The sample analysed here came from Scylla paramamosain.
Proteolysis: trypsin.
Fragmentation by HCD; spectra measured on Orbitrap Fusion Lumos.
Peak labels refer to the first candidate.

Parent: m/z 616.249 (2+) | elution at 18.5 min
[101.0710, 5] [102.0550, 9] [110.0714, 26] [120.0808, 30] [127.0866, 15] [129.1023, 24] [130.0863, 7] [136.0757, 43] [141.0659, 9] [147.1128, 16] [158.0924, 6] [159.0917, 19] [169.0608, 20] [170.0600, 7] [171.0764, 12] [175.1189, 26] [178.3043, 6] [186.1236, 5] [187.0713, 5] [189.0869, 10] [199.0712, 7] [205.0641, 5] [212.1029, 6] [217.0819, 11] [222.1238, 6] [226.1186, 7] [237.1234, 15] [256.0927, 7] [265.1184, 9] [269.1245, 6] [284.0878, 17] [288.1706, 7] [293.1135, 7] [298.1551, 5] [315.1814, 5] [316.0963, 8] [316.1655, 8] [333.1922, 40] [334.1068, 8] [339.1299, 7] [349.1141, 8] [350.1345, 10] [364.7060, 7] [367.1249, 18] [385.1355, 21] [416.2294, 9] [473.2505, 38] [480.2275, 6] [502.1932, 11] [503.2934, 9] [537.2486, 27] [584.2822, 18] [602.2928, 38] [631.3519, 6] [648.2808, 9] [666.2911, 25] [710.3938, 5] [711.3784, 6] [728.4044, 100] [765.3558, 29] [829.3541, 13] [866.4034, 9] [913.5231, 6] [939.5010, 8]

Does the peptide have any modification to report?
Reportable modification: yes; oxidation on M8.

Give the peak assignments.
147.1128 y1
333.1922 y2
480.2275 y3
537.2486 y4
666.2911 y5
829.3541 y6
187.0713 b2
129.1023 y1-H2O
130.0863 y1-NH3
315.1814 y2-H2O
316.1655 y2-NH3
416.2294 y3-CH4SO
473.2505 y4-CH4SO
602.2928 y5-CH4SO
648.2808 y5-H2O
765.3558 y6-CH4SO
866.4034 y7-CH4SO
169.0608 b2-H2O
284.0878 b3-H2O
385.1355 b4-H2O
102.0550 a1
316.0963 int. EGM(ox)-H2O
334.1068 int. EGM(ox)
350.1345 int. YEG
136.0757 imm. Y
159.0917 imm. W

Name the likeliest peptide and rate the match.
EGDTYEGM(ox)WK
Confidence: high, 99%

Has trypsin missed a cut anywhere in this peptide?
None present.

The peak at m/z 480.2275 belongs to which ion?
The peak at m/z 480.2275 belongs to y3, i.e. the last 3 residues (MWK), charge 1+.

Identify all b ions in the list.
b2.

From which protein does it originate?
Discoidal lipoprotein and beta-glucan binding protein (A0A7T1ND56), residues 3036 to 3045; it is shared, with other genes numbering 1.